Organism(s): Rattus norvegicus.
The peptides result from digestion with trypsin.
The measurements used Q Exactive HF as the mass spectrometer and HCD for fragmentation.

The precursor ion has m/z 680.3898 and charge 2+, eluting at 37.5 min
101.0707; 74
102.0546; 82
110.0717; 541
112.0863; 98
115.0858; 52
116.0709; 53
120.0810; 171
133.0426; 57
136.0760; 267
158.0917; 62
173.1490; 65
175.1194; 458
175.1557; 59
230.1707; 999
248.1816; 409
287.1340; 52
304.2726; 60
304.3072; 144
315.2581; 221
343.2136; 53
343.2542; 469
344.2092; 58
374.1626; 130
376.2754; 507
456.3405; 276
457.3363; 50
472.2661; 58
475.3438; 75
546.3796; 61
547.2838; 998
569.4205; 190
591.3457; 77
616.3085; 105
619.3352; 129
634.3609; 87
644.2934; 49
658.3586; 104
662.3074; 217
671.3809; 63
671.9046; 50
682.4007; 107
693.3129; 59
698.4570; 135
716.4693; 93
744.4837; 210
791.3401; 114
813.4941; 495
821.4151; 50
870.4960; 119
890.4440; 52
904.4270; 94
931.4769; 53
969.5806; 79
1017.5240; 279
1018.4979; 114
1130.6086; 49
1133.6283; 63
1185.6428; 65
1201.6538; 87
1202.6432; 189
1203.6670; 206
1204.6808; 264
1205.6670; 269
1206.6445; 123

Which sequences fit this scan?
  [TMT6plex]-ILIEN[Deamidated]GVSER: high, 99%

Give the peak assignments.
102.0546,immonium E
112.0863,immonium R-NH3
158.0917,y1-NH3
175.1194,y1
230.1707,tag ion
287.1340,y2-NH3
315.2581,a1
343.2542,b1
374.1626,y3-NH3
456.3405,b2
547.2838,y5
569.4205,b3
644.2934,y6-H2O
662.3074,y6
671.3809,precursor-H2O^2
698.4570,b4
791.3401,y7
813.4941,b5
904.4270,y8
969.5806,b7
1017.5240,y9
1185.6428,b9